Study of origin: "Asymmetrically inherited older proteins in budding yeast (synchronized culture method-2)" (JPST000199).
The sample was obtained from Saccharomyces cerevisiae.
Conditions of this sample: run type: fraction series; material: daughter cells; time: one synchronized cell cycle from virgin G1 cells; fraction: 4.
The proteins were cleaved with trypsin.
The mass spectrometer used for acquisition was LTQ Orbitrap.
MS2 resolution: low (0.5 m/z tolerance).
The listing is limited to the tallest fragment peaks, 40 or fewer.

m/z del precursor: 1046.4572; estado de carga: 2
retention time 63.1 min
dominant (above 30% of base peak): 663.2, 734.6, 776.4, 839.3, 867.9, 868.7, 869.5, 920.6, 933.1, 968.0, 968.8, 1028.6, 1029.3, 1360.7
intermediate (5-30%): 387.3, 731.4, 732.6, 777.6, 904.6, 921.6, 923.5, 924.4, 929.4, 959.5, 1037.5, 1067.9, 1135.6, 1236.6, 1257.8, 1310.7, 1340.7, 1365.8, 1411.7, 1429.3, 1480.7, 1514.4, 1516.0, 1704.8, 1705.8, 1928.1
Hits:
1. SFYTNNETSQWASENWK, 0.90
PTMs: none
Elemental formula: C93H126N24O32
Theoretical neutral mass: 2090.8970 Da
Precursor mass error: +1.4 ppm
Backbone bonds with an ion: 6 of 16
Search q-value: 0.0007
Protein match: COPII coat assembly protein SEC16 (SEC16, P48415)
Protein's organism: Saccharomyces cerevisiae
Order not shown by the fragments: S1-N6, S9-Q10, S13-K17
Assigned peaks: y7 (920.6); y6 (734.6); y5 (663.2); b7-NH3 (839.3); y10 (1236.6); y9 (1135.6); b12-H2O (1411.7); y12-H2O(2+) (731.4); b11-H2O (1340.7); y7 13C (921.6); parent-H2O(2+) (1037.5); y15(2+) or a8 (929.4); y11 (1365.8)